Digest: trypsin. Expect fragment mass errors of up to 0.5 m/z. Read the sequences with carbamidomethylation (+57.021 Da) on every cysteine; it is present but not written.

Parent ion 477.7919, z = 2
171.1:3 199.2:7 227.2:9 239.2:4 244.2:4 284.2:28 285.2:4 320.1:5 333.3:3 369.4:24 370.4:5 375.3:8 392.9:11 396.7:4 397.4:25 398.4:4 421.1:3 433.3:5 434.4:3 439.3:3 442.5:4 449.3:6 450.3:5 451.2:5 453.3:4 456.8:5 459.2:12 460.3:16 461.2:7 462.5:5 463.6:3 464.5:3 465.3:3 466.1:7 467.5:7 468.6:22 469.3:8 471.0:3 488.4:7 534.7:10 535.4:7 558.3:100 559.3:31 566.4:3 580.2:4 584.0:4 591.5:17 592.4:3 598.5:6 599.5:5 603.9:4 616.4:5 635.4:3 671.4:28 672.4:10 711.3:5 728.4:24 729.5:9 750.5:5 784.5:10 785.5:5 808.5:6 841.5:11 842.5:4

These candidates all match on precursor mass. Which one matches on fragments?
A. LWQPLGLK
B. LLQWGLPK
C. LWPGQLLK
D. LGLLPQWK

D - LGLLPQWK. Matched ions (b and y): 3 for A, 8 for B, 5 for C and 12 for D.

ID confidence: firm, 99%
Peaks accounted for: 171.1 = b2, 284.2 = b3, 333.3 = y2, 392.9 = y6^2+, 397.4 = b4, 398.4 = b4 13C, 461.2 = y3, 558.3 = y4, 559.3 = y4 13C, 671.4 = y5, 672.4 = y5 13C, 784.5 = y6, 785.5 = y6 13C, 808.5 = b7, 841.5 = y7, 842.5 = y7 13C